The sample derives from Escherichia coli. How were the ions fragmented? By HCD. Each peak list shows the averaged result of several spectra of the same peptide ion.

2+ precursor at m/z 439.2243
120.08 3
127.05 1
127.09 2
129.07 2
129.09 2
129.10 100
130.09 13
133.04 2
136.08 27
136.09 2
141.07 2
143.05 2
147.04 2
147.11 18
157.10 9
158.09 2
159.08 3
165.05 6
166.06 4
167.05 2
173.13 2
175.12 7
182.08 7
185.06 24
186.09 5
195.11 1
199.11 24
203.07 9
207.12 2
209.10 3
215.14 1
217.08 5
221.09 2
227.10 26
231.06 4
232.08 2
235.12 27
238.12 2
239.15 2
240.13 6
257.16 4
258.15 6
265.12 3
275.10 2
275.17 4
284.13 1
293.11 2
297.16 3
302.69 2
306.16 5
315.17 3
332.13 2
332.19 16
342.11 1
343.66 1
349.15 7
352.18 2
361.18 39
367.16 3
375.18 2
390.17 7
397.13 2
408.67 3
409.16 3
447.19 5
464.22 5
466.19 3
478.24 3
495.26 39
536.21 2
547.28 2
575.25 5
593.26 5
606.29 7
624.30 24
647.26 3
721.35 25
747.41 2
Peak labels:
- y1 +K, 147.11
- y2 +Q, 275.17
- y3 +G, 332.19
- y4 +Y, 495.26
- y5 +E, 624.30
- y6 +P, 721.35
- y6(2+), 361.18
- b2 +GV, 157.10
- y1-NH3, 130.09
- y2-H2O, 257.16
- y2-NH3, 258.15
- y3-NH3, 315.17
- y4-NH3, 478.24
- y5-H2O, 606.29
- y6-H2O(2+), 352.18
- a2, 129.10
- internal GQ-CO, 158.09
- internal GQ, 186.09
- internal PE-CO, 199.11
- internal YG, 221.09
- internal PE, 227.10
- internal EY-CO, 265.12
- internal EY-H2O, 275.10
- internal EY, 293.11
- internal YGQ, 349.15
- internal PEY, 390.17
- internal PEYG, 447.19
- internal PEYGQ, 575.25
- Imm-Y, 136.08
Peptide: GVPEYGQK
How sure: confident, 99%
Not ruled out: none close
Modifications: none | Molecular formula: C39H60N10O13 | Calculated monoisotopic mass: 876.4341 Da | Backbone bonds with an ion: 6 of 7 | Stretches of unproven order: G1-V2